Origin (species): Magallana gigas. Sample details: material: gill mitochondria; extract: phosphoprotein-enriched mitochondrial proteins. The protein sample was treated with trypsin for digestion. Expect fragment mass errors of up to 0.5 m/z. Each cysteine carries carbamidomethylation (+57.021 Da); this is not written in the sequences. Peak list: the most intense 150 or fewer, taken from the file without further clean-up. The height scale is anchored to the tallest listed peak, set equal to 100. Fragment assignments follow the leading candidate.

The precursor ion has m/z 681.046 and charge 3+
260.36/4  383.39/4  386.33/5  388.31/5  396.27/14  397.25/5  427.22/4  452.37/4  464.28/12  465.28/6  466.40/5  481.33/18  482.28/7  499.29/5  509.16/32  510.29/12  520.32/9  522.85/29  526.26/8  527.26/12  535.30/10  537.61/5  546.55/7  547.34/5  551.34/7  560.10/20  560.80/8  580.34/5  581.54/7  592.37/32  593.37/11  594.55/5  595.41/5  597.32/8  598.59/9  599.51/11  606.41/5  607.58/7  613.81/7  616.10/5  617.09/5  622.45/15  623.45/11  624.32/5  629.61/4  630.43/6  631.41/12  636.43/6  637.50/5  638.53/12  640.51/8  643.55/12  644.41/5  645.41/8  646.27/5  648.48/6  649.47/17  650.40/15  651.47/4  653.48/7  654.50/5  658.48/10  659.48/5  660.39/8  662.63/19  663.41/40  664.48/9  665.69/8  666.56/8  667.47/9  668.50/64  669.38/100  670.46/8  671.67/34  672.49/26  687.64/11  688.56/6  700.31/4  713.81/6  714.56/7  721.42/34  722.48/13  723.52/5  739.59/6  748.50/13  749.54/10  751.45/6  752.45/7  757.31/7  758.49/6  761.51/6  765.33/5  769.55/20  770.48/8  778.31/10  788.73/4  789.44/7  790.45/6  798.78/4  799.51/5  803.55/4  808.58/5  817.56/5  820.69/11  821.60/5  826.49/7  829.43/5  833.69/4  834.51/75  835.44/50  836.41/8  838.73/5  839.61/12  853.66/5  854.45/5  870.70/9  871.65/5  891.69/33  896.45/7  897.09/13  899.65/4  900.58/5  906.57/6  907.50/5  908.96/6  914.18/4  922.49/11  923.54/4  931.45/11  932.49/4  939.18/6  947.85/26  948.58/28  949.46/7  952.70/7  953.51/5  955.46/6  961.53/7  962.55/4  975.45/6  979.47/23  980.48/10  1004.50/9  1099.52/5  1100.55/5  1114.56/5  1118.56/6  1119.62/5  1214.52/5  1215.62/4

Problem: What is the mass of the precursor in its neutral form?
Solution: Mass (neutral) 2040.116 Da, computed as (m/z − 1.00728) × 3.

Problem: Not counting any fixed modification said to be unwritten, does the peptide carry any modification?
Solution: No reportable modification.

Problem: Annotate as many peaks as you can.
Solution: 520.32 [y4+], 649.47 [y5+], 748.50 [y6+], 922.49 [y8+], 979.47 [y9+], 687.64 [y13++], 427.22 [b4+], 526.26 [b5+], 597.32 [b6+], 668.50 [b7+], 891.69 [b18++], 631.41 [y5-H2O+], 522.85 [b11-H2O++], 834.51 [a9+ or b17++], 923.54 [y8+ M+1], 980.48 [y9+ M+1]

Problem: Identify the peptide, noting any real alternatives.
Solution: SPLEVAAPPSLGSSVEFLIK (near certain)

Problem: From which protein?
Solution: RING-type E3 ubiquitin transferase (A0A8W8KD57), residues 1185 to 1204 (shared; other genes: 1).

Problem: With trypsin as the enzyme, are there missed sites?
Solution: Zero.

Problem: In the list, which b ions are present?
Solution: b4, b5, b6, b7 and b18.